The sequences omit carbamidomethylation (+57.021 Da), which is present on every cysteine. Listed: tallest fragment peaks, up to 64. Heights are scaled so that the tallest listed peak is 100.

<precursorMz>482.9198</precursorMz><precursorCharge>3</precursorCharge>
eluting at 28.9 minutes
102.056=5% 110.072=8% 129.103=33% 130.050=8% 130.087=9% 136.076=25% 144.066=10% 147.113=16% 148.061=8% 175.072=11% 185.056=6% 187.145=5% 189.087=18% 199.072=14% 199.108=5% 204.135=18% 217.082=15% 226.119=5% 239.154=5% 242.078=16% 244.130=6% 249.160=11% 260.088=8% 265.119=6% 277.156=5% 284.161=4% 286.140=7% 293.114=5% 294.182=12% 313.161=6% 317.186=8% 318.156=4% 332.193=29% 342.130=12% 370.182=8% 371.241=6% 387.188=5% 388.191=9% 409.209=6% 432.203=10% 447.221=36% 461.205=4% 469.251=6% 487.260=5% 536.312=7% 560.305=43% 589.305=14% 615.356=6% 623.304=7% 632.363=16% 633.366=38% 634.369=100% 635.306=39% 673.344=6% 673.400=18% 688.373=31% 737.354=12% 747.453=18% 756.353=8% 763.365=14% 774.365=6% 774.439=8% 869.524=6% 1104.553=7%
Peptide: VDKDNTTIIDGAGK
Certainty: near certain
Precursor mass error: +1.0 ppm | Bonds covered: 8 of 13 | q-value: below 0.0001 | From protein: Chaperonin GroEL (groL, A0A0B7GQ81) | Position in protein: 324-337 | Neutral mass: 1445.738 Da
Interpreted peaks: 129.103 -> y1-H2O; 130.087 -> y1-NH3; 147.113 -> y1; 204.135 -> y2; 286.140 -> internal IDG; 332.193 -> y4; 447.221 -> y5; 560.305 -> y6; 756.353 -> b7-H2O; 774.365 -> b7; 774.439 -> y8; 1104.553 -> y11
Looks chimeric with: DSGAPEDFK (2+, m/z 483.21): 260.088 -> b3; 294.182 -> y2; 409.209 -> y3; 635.306 -> y5; 763.365 -> y7

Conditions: The sample: organism: Treponema phagedenis; material: cell pellet. Peptides were generated by digestion with trypsin. Acquisition instrument: Q Exactive.